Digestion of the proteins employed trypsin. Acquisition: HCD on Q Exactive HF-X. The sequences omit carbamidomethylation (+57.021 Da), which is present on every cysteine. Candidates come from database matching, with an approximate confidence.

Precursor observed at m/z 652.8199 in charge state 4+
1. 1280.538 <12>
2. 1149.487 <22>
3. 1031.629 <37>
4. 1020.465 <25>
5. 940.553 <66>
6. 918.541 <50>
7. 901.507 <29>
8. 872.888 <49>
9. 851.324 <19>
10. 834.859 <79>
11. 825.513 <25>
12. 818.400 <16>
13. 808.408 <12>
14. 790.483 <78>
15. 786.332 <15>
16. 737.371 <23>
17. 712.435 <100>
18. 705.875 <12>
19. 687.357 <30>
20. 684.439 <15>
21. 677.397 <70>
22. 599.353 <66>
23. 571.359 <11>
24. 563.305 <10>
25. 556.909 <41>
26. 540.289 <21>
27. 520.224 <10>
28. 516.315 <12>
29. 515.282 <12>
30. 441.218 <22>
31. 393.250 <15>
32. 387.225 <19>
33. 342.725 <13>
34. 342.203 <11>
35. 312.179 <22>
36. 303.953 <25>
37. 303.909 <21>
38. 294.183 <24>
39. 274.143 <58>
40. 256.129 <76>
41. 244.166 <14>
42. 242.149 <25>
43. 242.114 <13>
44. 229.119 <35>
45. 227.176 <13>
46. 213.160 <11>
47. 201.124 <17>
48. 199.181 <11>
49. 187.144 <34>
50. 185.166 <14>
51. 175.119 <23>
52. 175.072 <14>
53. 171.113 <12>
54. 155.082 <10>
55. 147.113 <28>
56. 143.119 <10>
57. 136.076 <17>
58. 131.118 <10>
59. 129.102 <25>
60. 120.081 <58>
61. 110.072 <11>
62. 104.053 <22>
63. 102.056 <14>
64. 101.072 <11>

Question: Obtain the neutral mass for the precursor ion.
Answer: 2607.250 Da, where the mass equals 4 times (m/z − 1.00728).

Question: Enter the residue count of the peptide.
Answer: Its length is 22 residues.

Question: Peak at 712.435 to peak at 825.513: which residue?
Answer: The separation is 113.078, consistent with leucine or isoleucine (L/I) at residue mass 113.084.

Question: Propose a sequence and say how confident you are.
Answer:
1) ERISLLLDPGSFMESDMFVEHR: high

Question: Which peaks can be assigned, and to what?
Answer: 175.119 = y1; 312.179 = y2; 441.218 = y3; 540.289 = y4; 687.357 = y5; 818.400 = y6; 1020.465 = y8; 1149.487 = y9; 1280.538 = y10; 786.332 = y13^2; 834.859 = y14^2; 556.909 = y14^3; 599.353 = b5; 712.435 = b6; 825.513 = b7; 940.553 = b8; 102.056 = a1; 571.359 = a5; 684.439 = a6; 155.082 = internal-PG; 199.181 = internal-LL-28; 201.124 = internal-IS; 227.176 = internal-LL; 229.119 = internal-LD; 242.114 = internal-PGS; 342.203 = internal-LLD; 520.224 = internal-PGSFM; 104.053 = immonium M; 110.072 = immonium H; 120.081 = immonium F

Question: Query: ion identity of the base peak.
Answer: The signal at m/z 712.435 is annotated b6: the first 6 residues (ERISLL), charge 1+.